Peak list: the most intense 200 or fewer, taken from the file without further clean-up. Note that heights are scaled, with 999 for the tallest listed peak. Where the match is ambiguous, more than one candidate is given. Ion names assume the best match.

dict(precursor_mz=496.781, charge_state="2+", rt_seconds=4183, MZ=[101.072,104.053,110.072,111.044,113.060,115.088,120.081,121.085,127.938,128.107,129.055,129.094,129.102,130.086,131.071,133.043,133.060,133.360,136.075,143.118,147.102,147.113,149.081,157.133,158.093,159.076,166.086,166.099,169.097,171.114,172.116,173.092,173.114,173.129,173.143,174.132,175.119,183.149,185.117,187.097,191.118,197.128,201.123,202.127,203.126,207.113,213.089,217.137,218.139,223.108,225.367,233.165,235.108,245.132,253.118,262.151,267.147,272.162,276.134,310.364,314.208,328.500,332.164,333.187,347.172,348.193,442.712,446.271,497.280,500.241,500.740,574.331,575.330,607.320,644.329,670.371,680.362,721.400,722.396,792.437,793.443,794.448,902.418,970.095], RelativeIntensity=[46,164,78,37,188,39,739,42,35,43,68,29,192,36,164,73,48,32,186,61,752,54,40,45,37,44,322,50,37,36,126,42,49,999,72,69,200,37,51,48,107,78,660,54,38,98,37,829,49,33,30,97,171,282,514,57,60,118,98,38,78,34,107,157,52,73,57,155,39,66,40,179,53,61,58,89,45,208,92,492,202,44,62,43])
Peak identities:
175.119 y1 +R
262.151 y2 +S
333.187 y3 +A
446.271 y4 +L
574.331 y5 +Q
721.400 y6 +F
792.437 y7 +A
201.123 b2 +SL
272.162 b3 +A
158.093 y1-NH3
173.129 a2
347.172 internal AFQ
101.072 immonium Q
120.081 immonium F
121.085 immonium F+i
174.132 a2+i
202.127 b2+i
575.330 y5+i
793.443 y7+i
794.448 y7+2i
Possible identities:
  SLAFQLASR 99%
Theoretical neutral mass: 991.5451 Da
Share of listed intensity explained: 40%
Source protein: Nephrocystin 3-like N-terminal domain-containing protein (CHLRE_04g222000v5, A0A2K3DUD7)
Position in protein: 526-534
Taxon: Chlamydomonas reinhardtii
Measured neutral mass: 991.547 Da
Order not fixed by the main ion series: S1-L2

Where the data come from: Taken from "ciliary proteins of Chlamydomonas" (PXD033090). organism=Chlamydomonas reinhardtii. The study asks how different transition zone proteins control the protein composition of cilia in Chlamydomonas reinhardtii. Cilia were isolated from wild type and three transition zone mutants (tctn1, cep290, nphp4) and profiled by label-free proteomics. The sample: strain: 21gr (CC-1690, mt+); genotype: wild type; material: cilia. Enzyme used for proteolysis: trypsin. Fragmentation: HCD; instrument: Q Exactive HF.